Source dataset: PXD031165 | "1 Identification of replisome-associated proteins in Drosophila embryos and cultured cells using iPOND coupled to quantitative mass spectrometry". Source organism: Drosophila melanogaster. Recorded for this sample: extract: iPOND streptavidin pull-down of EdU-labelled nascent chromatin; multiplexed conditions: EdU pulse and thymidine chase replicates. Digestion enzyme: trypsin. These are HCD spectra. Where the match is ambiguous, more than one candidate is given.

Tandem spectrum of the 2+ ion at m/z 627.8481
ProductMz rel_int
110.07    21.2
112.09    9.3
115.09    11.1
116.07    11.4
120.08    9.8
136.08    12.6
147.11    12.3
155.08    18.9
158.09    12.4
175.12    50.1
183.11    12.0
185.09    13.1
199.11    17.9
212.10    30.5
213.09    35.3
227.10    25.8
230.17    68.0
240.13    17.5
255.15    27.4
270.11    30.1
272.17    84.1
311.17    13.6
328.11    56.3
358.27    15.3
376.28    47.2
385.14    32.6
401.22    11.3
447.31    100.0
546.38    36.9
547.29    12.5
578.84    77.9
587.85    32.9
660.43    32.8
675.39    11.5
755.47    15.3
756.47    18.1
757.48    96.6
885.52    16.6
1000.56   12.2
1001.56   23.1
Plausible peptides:
* LGPDDPNVAK(tmt) [99%]
Modified residues: a TMT 6/10/11-plex tag on K10; Formula: C52[13C]4H92N13[15N]O18; Calculated monoisotopic mass: 1253.6819 Da; Share of listed intensity explained: 44%; Bond coverage: 5 of 9; Protein match: Kinesin light chain (Klc, P46824); Residues: 346-355; Organism: Drosophila melanogaster; Order taken from the database: L1-D5
Peak annotations: 230.17 = cleaved tag; 270.11 = int GPD; 311.17 = int PNV; 328.11 = int PDD; 358.27 = y1-H2O+; 376.28 = y1+; 385.14 = int GPDD; 447.31 = y2+; 546.38 = y3+; 660.43 = y4+; 757.48 = y5+